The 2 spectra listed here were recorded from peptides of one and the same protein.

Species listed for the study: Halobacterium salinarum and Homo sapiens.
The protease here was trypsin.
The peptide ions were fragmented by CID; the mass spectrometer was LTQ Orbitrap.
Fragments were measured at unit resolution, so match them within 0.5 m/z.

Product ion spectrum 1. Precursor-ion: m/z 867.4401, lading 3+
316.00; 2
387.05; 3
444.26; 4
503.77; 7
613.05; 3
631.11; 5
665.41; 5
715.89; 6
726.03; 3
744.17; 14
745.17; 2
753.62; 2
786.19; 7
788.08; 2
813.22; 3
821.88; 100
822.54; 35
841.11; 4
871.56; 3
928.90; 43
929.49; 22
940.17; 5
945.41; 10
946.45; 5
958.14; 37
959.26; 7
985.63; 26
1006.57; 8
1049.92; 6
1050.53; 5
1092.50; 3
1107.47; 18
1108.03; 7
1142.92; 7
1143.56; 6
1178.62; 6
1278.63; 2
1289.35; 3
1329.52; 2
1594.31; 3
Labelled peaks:
1006.57,y10+
503.77,y10++
1329.52,y13+
715.89,y14++
821.88,y16++
871.56,y17++
928.90,y18++
985.63,y19++
1049.92,y20++
1107.47,y21++
1178.62,y23++
786.19,y23+++
316.00,b3+
387.05,b4+
631.11,b6+
744.17,b7+
958.14,b9+
613.05,b6-H2O+
841.11,b8-H2O+
940.17,b9-H2O+
745.17,b7+ iso1
959.26,b9+ iso1
Best hit: DEAADELDVPDTPIIPIIHGDGIGK
Match probability: 99%

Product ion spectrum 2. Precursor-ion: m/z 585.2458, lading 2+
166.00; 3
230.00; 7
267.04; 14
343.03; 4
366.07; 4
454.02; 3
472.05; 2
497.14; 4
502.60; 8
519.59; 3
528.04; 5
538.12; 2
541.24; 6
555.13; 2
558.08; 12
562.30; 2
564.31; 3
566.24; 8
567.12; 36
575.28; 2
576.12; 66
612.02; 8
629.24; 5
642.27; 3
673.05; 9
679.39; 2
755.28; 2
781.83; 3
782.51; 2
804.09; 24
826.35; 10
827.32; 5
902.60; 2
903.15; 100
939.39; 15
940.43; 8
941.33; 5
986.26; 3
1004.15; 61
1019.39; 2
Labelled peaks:
166.00,y1+
267.04,y2+
366.07,y3+
497.14,y4+
612.02,y5+
558.08,b5+
673.05,b6+
804.09,b7+
903.15,b8+
1004.15,b9+
986.26,b9-H2O+
576.12,p-H2O++
Best hit: APEEMDMVTF
Match probability: 99%

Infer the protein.
isocitrate dehydrogenase (NADP(+)) (icd, Q9HNZ7, Halobacterium salinarum).

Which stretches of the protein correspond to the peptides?
DEAADELDVPDTPIIPIIHGDGIGK (18-42), APEEMDMVTF (141-150).

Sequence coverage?
The protein has 422 residues and they cover 35 of them (8%).